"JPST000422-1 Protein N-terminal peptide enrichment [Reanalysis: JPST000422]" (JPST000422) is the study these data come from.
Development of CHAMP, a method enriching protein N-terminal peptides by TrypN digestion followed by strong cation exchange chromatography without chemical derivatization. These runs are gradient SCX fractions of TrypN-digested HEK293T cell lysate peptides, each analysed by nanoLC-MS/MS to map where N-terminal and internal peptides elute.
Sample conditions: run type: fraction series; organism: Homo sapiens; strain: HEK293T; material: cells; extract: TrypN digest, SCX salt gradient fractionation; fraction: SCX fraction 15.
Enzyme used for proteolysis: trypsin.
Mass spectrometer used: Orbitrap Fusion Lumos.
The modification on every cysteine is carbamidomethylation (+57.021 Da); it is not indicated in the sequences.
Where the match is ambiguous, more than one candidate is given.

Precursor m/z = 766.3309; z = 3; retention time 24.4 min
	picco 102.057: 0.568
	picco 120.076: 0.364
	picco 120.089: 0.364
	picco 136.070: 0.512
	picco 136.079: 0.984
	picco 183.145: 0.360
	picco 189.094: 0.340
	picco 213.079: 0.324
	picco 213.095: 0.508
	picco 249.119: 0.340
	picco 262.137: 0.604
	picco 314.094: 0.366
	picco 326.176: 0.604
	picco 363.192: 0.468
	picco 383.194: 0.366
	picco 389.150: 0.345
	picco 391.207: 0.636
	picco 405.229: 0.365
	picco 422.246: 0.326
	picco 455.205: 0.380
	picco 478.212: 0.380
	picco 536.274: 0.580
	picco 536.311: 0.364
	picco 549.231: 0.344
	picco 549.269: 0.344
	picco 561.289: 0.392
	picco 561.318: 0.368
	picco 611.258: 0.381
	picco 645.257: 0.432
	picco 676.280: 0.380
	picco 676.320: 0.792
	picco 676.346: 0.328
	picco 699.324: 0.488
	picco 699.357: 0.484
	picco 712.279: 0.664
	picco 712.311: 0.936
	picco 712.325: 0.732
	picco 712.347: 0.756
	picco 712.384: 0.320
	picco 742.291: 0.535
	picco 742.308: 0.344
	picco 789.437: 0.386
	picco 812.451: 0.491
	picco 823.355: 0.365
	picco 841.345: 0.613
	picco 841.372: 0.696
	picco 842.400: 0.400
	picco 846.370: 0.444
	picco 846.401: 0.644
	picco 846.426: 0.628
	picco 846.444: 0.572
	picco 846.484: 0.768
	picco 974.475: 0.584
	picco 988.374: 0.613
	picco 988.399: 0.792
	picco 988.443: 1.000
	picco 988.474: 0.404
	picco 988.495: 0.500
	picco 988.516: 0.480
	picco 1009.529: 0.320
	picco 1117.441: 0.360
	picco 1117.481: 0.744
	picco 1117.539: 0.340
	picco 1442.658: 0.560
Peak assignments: 262.137 [y2 +DK] | 363.192 [y3 +T] | 478.212 [y4 +D] | 549.269 [y5 +A] | 712.311 [y6 +Y] | 841.345 [y7 +E] | 988.443 [y8 +F] | 1117.481 [y9 +E] | 1442.658 [y12 +PDL] | 389.150 [b4] | 823.355 [y7-H2O] | 314.094 [b3-H2O] | 102.057 [Imm-E] | 136.079 [Imm-Y]
Rank 1: DSEGYSESPDLEFEYADTDK (90%)
Calculated monoisotopic mass: 2295.9179 Da
Intensity explained: 26%
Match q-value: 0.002
Residues the ladder does not order: D1-G4, Y5-S8, P9-L11, D19-K20